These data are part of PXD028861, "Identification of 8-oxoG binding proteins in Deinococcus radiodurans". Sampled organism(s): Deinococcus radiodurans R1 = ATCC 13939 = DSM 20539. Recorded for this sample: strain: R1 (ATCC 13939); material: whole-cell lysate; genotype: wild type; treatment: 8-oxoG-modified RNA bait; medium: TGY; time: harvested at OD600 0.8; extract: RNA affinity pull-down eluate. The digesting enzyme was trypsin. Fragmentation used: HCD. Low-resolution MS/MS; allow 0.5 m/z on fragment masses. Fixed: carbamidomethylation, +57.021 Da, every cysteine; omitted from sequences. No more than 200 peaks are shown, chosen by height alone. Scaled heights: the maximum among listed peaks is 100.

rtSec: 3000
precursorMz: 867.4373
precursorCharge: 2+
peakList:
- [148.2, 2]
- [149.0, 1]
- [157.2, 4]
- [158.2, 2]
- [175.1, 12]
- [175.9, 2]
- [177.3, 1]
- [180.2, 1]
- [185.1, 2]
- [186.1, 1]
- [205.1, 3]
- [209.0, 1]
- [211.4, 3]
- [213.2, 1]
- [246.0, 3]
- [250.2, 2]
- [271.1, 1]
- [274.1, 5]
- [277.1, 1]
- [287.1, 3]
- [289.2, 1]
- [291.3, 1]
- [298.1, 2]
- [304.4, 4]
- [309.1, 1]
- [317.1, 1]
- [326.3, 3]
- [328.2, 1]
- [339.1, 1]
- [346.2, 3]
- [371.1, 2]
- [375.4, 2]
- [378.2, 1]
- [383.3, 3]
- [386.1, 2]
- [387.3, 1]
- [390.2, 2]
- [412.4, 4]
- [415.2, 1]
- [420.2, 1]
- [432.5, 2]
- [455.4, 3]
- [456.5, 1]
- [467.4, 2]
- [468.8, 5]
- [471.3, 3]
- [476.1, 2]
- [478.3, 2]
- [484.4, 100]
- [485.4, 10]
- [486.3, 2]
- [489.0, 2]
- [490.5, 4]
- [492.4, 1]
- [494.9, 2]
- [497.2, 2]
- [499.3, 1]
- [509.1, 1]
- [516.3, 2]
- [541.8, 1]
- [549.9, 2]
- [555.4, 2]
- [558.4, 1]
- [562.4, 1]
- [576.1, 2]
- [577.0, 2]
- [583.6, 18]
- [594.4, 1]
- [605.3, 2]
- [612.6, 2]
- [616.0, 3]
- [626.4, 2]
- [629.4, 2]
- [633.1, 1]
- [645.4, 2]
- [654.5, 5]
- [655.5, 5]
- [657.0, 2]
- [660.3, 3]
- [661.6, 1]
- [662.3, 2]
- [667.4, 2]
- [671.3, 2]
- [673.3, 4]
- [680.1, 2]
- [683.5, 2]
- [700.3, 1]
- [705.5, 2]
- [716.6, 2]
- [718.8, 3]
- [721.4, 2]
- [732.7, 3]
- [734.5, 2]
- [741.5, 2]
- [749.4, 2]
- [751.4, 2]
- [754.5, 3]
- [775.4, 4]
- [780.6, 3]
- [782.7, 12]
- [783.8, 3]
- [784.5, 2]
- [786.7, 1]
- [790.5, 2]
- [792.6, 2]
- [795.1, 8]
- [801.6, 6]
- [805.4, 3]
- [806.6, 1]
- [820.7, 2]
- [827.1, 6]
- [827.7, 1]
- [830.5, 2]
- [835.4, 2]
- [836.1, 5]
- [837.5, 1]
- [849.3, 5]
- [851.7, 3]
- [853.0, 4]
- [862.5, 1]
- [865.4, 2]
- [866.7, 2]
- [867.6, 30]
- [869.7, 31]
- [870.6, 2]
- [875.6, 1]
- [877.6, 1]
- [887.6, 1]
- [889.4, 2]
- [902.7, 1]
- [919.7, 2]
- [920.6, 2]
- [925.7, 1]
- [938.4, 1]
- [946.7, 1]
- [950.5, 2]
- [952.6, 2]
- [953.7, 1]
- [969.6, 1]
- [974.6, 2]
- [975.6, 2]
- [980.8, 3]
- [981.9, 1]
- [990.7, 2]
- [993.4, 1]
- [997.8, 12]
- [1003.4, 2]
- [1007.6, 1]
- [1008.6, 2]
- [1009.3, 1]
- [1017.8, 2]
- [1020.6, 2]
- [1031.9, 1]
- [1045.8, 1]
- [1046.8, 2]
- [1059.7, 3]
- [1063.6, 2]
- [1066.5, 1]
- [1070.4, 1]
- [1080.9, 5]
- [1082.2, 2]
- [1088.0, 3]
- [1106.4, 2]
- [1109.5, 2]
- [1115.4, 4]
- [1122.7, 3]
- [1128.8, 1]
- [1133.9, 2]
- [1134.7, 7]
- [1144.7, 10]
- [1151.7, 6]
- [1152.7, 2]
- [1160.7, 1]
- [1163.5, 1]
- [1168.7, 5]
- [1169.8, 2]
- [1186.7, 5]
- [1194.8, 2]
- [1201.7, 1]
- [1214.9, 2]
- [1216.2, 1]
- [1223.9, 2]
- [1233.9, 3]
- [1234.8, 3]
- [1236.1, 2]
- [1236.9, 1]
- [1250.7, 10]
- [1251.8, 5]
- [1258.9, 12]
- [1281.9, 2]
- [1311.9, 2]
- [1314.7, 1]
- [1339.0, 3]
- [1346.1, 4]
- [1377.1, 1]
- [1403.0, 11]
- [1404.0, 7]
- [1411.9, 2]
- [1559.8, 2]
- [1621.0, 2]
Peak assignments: 175.1 y(1) | 484.4 y(4) | 583.6 y(5) | 654.5 y(6) | 782.7 y(7) | 869.7 y(8) | 997.8 y(9) | 1144.7 y(10) | 1258.9 y(11) | 1403.0 y(13) | 952.6 b(9) | 1151.7 b(11) | 1250.7 b(12) | 467.4 y(4)-NH3 | 851.7 y(8)-H2O | 980.8 y(9)-NH3 | 1063.6 b(10)-NH3 | 304.4 a(3) | 485.4 y(4) isotope | 783.8 y(7) isotope | 870.6 y(8) isotope | 953.7 b(9) isotope | 981.9 y(9)-NH3 isotope | 1152.7 b(11) isotope | 1251.8 b(12) isotope | 1404.0 y(13) isotope
Match: ALM(+15.99)GSNM(+15.99)QSQAVPLVR
Match probability: 99%
Chemical formula: C71H124N22O24S2
Bond coverage: 10 of 15
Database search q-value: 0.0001
Species: Deinococcus radiodurans